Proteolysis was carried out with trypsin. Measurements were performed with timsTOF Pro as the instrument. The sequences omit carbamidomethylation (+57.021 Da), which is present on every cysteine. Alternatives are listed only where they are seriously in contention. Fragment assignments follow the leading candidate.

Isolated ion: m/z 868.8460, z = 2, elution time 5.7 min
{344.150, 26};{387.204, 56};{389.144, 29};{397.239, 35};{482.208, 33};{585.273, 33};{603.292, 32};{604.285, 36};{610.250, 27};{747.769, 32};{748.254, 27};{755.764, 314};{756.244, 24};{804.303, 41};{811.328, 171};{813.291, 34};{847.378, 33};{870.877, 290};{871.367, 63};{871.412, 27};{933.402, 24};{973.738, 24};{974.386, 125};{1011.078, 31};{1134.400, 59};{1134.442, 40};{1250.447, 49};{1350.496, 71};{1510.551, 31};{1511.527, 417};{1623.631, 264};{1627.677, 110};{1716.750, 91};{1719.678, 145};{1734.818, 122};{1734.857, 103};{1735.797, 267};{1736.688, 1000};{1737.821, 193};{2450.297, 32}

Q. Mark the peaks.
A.
610.250: y5
811.328: y7 +SN
974.386: y8 +Y
1134.400: y9 +C
1350.496: y11 +TD
1510.551: y12 +C
755.764: y12 2+
1623.631: y13 +L
387.204: b3 +LLC
603.292: b5 +TD
585.273: b5-H2O
1736.688: precursor

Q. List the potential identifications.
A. LLCTDCYSNECSSK [near certain]

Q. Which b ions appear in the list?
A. b3 and b5.

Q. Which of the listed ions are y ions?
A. y5, y7, y8, y9, y11, y12 and y13.

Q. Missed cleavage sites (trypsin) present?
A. No missed sites.